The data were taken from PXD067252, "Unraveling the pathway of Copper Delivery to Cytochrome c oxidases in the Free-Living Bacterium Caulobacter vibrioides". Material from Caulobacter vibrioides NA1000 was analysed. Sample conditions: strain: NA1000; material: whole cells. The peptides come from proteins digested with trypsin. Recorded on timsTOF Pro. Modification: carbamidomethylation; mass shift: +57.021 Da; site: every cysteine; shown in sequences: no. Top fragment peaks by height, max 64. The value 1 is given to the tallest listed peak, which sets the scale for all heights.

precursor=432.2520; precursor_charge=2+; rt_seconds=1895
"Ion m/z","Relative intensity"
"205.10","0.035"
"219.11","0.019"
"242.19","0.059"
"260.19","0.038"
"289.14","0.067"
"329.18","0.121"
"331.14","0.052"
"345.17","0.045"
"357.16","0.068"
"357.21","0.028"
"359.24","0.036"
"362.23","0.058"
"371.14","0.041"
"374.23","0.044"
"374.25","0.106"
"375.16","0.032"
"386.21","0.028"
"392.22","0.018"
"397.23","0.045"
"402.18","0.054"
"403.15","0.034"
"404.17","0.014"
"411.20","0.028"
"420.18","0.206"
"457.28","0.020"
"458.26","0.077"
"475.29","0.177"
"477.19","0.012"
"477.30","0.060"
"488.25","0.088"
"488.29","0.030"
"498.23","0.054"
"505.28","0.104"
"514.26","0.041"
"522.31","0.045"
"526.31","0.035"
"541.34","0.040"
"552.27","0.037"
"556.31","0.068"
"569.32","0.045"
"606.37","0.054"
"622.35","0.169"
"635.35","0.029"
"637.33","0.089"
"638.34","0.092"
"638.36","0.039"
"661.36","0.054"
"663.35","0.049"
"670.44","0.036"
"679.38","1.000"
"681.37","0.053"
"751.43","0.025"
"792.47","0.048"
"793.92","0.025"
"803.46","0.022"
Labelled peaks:
m/z 679.38: y6
m/z 475.29: y4
m/z 622.35: y5
m/z 329.18: TNI internal
m/z 374.25: y3
m/z 458.26: y4-NH3
m/z 242.19: y2-H2O
m/z 661.36: y6-H2O
m/z 792.47: y7
m/z 205.10: GF internal
m/z 357.21: y3-NH3
m/z 457.28: y4-H2O
Candidates:
1. ALGFTNIK: secure, 99%
PTMs: none; Molecular formula: C40H66N10O11; Matched intensity: 47%; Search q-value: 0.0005; Protein's organism: Caulobacter vibrioides; Measured neutral mass: 862.489 Da; Stretches of unproven order: N6-K8